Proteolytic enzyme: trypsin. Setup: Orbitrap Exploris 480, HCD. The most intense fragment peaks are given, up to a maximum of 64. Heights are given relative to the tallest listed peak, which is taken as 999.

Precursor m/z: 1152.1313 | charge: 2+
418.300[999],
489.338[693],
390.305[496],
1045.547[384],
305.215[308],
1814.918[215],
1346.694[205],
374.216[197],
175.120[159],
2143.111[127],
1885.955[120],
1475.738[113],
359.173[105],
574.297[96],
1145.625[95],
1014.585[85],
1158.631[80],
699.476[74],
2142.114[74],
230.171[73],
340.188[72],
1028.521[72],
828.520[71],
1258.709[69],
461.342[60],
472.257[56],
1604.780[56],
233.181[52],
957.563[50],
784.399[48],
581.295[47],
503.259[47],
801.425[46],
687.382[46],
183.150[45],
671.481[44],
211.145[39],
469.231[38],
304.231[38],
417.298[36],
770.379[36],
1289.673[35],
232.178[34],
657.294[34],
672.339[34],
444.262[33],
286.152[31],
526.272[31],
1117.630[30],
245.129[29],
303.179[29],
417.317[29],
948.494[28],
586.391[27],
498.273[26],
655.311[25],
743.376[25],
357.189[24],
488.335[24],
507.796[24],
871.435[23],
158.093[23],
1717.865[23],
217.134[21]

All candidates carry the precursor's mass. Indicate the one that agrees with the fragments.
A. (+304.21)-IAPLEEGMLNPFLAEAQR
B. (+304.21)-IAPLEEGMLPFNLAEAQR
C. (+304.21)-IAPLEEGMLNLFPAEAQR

B, namely (+304.21)-IAPLEEGMLPFNLAEAQR. Counting the matched b and y ions gives 24 for A, 26 for B and 23 for C.

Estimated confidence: 99%
Matched peaks: [(175.120, "y1 +R"), (303.179, "y2 +Q"), (374.216, "y3 +A"), (503.259, "y4 +E"), (574.297, "y5 +A"), (687.382, "y6 +L"), (801.425, "y7 +N"), (948.494, "y8 +F"), (1045.547, "y9 +P"), (1158.631, "y10 +L"), (1289.673, "y11 +M"), (1346.694, "y12 +G"), (1475.738, "y13 +E"), (1604.780, "y14 +E"), (1717.865, "y15 +L"), (1814.918, "y16 +P"), (1885.955, "y17 +A"), (418.300, "b1 +(+304.21)-I"), (489.338, "b2 +A"), (586.391, "b3 +P"), (699.476, "b4 +L"), (828.520, "b5 +E"), (957.563, "b6 +E"), (1014.585, "b7 +G"), (1145.625, "b8 +M"), (1258.709, "b9 +L"), (158.093, "y1-NH3"), (286.152, "y2-NH3"), (357.189, "y3-NH3"), (784.399, "y7-NH3"), (1028.521, "y9-NH3"), (390.305, "a1"), (461.342, "a2"), (671.481, "a4"), (1117.630, "a8"), (183.150, "internal-PL-CO"), (211.145, "internal-PL"), (217.134, "internal-PF-CO"), (245.129, "internal-PF"), (340.188, "internal-PLE"), (359.173, "internal-PFN"), (469.231, "internal-PLEE"), (472.257, "internal-LPFN"), (657.294, "internal-PLEEGM"), (672.339, "internal-PFNLAE"), (305.215, "tag ion")]